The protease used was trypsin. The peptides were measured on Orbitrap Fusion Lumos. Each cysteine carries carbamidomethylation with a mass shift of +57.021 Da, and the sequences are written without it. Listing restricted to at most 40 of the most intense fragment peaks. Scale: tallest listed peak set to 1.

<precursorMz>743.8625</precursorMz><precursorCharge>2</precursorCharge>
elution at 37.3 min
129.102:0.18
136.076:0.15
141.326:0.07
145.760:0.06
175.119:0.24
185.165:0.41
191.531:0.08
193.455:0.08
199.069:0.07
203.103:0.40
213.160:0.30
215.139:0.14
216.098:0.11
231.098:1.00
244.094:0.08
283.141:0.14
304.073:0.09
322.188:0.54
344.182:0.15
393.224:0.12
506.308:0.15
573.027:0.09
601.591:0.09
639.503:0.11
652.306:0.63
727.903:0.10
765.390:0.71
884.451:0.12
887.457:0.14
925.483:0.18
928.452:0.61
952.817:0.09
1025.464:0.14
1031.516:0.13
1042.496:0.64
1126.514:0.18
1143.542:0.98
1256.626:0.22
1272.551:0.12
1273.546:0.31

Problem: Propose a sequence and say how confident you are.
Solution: TEITNYITNDFR (firm)

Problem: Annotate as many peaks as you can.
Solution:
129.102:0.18 [n/a]
136.076:0.15 [Y immonium]
141.326:0.07 [n/a]
145.760:0.06 [n/a]
175.119:0.24 [y1]
185.165:0.41 [n/a]
191.531:0.08 [n/a]
193.455:0.08 [n/a]
199.069:0.07 [n/a]
203.103:0.40 [a2]
213.160:0.30 [n/a]
215.139:0.14 [int(IT)]
216.098:0.11 [int(TN)]
231.098:1.00 [b2]
244.094:0.08 [n/a]
283.141:0.14 [n/a]
304.073:0.09 [n/a]
322.188:0.54 [y2]
344.182:0.15 [b3]
393.224:0.12 [n/a]
506.308:0.15 [n/a]
573.027:0.09 [n/a]
601.591:0.09 [n/a]
639.503:0.11 [n/a]
652.306:0.63 [y5]
727.903:0.10 [n/a]
765.390:0.71 [y6]
884.451:0.12 [n/a]
887.457:0.14 [n/a]
925.483:0.18 [n/a]
928.452:0.61 [y7]
952.817:0.09 [n/a]
1025.464:0.14 [y8-17]
1031.516:0.13 [n/a]
1042.496:0.64 [y8]
1126.514:0.18 [y9-17]
1143.542:0.98 [y9]
1256.626:0.22 [y10]
1272.551:0.12 [n/a]
1273.546:0.31 [n/a]

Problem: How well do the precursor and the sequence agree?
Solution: The error is +0.3 ppm relative to the theoretical m/z of 743.8623.

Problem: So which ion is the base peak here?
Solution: m/z 231.098 is labelled b2, which refers to the first 2 residues (TE), charge 1+.